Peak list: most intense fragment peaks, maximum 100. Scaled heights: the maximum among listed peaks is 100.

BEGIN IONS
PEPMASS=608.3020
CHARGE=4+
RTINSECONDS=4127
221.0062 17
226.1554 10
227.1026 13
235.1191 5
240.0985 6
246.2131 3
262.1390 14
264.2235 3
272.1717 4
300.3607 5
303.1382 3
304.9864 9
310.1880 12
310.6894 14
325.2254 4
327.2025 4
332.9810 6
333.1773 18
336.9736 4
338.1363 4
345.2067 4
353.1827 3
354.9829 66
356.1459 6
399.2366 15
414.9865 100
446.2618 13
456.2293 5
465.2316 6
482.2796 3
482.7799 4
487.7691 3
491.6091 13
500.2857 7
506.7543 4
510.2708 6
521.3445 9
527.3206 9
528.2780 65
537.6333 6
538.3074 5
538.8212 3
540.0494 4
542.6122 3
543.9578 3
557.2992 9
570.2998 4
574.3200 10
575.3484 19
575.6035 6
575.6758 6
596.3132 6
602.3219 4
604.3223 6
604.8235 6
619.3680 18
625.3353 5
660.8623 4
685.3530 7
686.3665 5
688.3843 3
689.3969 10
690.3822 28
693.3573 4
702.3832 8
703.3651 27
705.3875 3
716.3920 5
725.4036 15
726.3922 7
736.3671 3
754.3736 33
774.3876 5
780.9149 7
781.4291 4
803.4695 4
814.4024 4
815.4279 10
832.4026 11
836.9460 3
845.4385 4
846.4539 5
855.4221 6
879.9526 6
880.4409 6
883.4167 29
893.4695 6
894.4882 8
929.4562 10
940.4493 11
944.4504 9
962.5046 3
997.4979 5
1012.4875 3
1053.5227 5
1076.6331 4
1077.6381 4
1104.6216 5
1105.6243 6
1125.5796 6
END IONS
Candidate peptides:
1. RLEEPEEPKVLT[Phospho]PEEQLADK - 99%
Modifications: phosphorylation on T12
Chemical formula: C102H169N26O40P
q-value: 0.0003
Protein's organism: Homo sapiens
Stretches of unproven order: R1-E3, P8-V10, D19-K20
Fragment annotation: {"y_2": 262.1390, "internal PKV": 325.2254, "y_3": 333.1773, "internal EEP-H2O": 338.1363, "internal EEP": 356.1459, "b_3": 399.2366, "y_4": 446.2618, "y_8-H2O++": 456.2293, "y_8++": 465.2316, "a_4": 500.2857, "y_9-H3PO4++": 506.7543, "b_4-H2O": 510.2708, "b_4": 528.2780, "y_5-NH3": 557.2992, "y_5": 574.3200, "b_10++": 604.3223, "b_10++ iso1": 604.8235, "b_5": 625.3353, "b_11++": 660.8623, "y_6-H2O": 685.3530, "b_12-H3PO4++": 702.3832, "y_6": 703.3651, "y_13-H3PO4++": 725.4036, "b_6-H2O": 736.3671, "b_6": 754.3736, "y_13++": 774.3876, "y_7-H2O": 814.4024, "b_14-H3PO4++": 815.4279, "y_7": 832.4026, "b_14-H2O++": 855.4221, "b_15-H3PO4++": 879.9526, "b_7": 883.4167, "y_8": 929.4562, "y_9-H3PO4": 1012.4875, "y_10-H3PO4": 1125.5796}

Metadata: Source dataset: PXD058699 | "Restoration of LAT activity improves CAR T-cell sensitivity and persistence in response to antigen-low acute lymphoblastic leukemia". Species of origin: Homo sapiens. The sample: strain: Jurkat (CD22BBz CAR clone) co-incubated with NALM6; material: cells; time: 15 min co-incubation; extract: phosphopeptides (TiO2 and Fe-NTA enrichment); fraction: high pH fraction 6. Peptides were produced with trypsin as the protease. MS instrument: Q Exactive HF-X | fragmentation: HCD.